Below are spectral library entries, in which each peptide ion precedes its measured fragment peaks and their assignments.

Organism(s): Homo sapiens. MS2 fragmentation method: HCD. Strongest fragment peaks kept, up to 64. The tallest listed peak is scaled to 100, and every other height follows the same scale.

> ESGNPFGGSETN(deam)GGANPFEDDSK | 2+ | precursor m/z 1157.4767
147.113 3 y1
152.320 4
172.073 4 int GN
211.874 4
212.102 4 int NP
217.135 21 int PF-CO
234.145 23 y2
245.128 7 int PF
279.896 5
294.954 4
325.113 5
328.114 5
343.125 5
349.174 7 y3
349.389 4
370.138 22 b4-H2O
388.151 6 b4
403.950 12
425.229 5
464.200 28 y4
467.188 6 b5-H2O
468.179 7 b5-NH3
506.898 5
587.255 7
593.243 9 y5
615.250 8 b6-NH3
672.264 10 b7-NH3
689.283 7 b7
819.350 6 y7-H2O
826.324 19
828.323 6
837.366 100 y7
951.411 24 y8
952.401 7
954.906 9 y19-H2O++
955.385 7 y19-NH3++
963.905 44 y19++
964.406 73 y19++ isotope
1014.989 7
1079.479 9 y10
1136.489 29 y11
1148.955 8 precursor-NH3++
1251.520 22 y12
1352.552 7 y13
1353.566 11 y13 isotope
1478.592 8
1625.681 9 y16
1626.637 8
1682.684 22 y17
1684.681 7
2050.355 7
ID confidence: 0.99

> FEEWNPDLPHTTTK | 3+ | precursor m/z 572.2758
120.081 100 imm F
129.103 12 y1-H2O
130.066 6
130.087 7 y1-NH3
147.113 11 y1
159.092 13 imm W
186.092 11
213.088 10 int PD
214.099 3
215.140 12
235.120 4 int PH
243.135 5
249.124 69 a2
259.091 3 int EE
262.140 22
270.125 5
277.119 43 b2
284.104 7
288.135 5 int EW-CO
298.120 8 int EW-H2O
301.131 6 int WN
311.115 4
316.130 4 int EW
326.171 3 int PDL
342.688 6 y6++
358.162 3
377.167 5
406.162 6 b3
412.163 4
450.258 6 y4
492.195 4
496.268 3 y9-H2O++
505.271 17 y9++
541.212 9
553.784 3 y10-NH3++
562.295 3 y10++
587.316 4 y5
590.219 3
598.726 6
607.222 6
654.241 7
654.743 7
663.247 8
666.352 4 y6-H2O
684.369 26 y6
706.284 3 b5
719.789 18
720.290 22
721.282 3
775.300 6
784.310 4
784.812 5
797.454 8 y7
820.281 3
912.483 4 y8
935.317 3
991.528 3 y9-H2O
1009.535 24 y9
1081.414 3
1123.575 5 y10
1177.448 3
1178.446 3
1179.421 3
1196.441 6
ID confidence: 0.99

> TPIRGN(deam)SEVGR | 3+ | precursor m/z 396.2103
102.056 22 imm E
104.053 5
110.072 22
112.087 4 imm R-NH3
115.086 3
116.071 4
120.081 38
129.103 49
130.087 6
136.076 43
147.113 19
153.102 3
155.081 10
158.093 4 y1-NH3
171.112 13 a2
175.119 38 y1
183.149 6
185.011 3
185.165 4
199.108 6 b2
207.112 5
210.025 3
215.114 4 y2-NH3
221.960 5
224.039 3
232.141 21 y2
239.971 12
240.134 4
244.165 3
260.458 3
267.108 3
270.149 7
272.171 4
278.024 7
283.144 13
288.204 19
296.034 4
307.079 3
331.208 42 y3
337.488 4
340.023 4
350.911 3
356.523 14
362.527 44 y10+++
369.224 5
378.188 6
403.230 4
408.215 4
438.220 24 y8++
439.236 24
442.240 5 y4-H2O
446.230 4
485.753 5 y9-H2O++
494.763 83 y9++
499.756 6
515.221 4
534.279 4 y10-H2O++
539.293 6 int PIRGN(deam)
543.289 100 y10++
547.284 16 y5
558.206 5
603.299 6
719.325 5
755.359 11
ID confidence: 0.99